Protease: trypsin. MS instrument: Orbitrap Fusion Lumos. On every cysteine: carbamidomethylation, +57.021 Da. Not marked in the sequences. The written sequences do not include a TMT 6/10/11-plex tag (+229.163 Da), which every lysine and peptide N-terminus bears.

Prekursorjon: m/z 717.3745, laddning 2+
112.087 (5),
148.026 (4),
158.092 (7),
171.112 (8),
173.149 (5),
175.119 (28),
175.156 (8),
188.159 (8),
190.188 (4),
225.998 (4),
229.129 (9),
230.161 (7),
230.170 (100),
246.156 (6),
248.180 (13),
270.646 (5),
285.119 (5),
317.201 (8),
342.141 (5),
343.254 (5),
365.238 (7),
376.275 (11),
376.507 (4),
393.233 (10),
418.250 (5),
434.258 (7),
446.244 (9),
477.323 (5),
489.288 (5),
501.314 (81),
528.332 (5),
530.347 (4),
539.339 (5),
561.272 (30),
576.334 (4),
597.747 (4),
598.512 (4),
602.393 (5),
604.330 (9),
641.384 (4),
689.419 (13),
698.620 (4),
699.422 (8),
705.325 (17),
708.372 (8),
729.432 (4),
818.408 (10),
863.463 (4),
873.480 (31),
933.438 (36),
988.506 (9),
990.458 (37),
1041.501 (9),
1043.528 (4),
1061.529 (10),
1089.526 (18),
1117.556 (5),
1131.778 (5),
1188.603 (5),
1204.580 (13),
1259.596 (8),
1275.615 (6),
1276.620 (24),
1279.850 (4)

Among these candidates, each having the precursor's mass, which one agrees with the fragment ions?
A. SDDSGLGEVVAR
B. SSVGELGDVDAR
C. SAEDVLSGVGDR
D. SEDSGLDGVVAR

Pick D, SEDSGLDGVVAR. Count of matched b and y ions: 7 for A, 5 for B, 5 for C and 16 for D.

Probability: 99%
Peak labels: 230.17: intact tag, 501.31: y5, 990.46: b8, 933.44: b7, 873.48: y9, 561.27: b3, 175.12: y1, 1089.53: b9, 705.33: b5, 1061.53: a9, 818.41: b6, 988.51: y10, 229.13: y2-NH3, 446.24: b2, 317.20: b1, 171.11: int(GL), 708.37: prec-H2O++, 158.09: y1-NH3, 246.16: y2, 418.25: a2, 1188.60: b10, 112.09: imm R-NH3, 1117.56: y11, 729.43: y7